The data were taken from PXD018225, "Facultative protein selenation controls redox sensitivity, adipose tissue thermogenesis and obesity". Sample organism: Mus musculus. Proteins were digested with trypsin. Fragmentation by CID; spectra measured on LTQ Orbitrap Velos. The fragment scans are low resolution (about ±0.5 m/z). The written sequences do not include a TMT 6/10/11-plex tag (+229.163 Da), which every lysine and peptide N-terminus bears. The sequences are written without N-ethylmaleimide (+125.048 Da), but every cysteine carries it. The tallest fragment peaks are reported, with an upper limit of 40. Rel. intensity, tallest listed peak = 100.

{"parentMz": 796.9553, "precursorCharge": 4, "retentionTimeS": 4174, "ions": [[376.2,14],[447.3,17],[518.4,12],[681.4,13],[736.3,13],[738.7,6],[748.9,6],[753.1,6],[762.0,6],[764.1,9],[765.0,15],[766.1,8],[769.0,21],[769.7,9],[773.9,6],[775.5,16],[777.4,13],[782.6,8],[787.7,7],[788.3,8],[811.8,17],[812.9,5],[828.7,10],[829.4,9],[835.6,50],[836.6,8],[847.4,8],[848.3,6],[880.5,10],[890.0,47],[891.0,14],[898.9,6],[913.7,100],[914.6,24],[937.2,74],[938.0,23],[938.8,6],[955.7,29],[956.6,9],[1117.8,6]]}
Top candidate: ERHFVTISSPLATQIPQAVGAAYAAK
Conf.: 90%
Error: +3.5 ppm | Explained intensity: 55% | Order taken from the database: E1-L11, A12-Q14, P16-A18
Annotation:
b24+++ 913.7
b25+++ 937.2
b23+++ or b14-H2O++ 890.0
b15++ 955.7
b21+++ 811.8
y2 447.3
y1 376.2
y4 681.4
b18+++ 736.3
y3 518.4
y7 880.5
b20+++ 788.3
b11++ 748.9
b14++ 898.9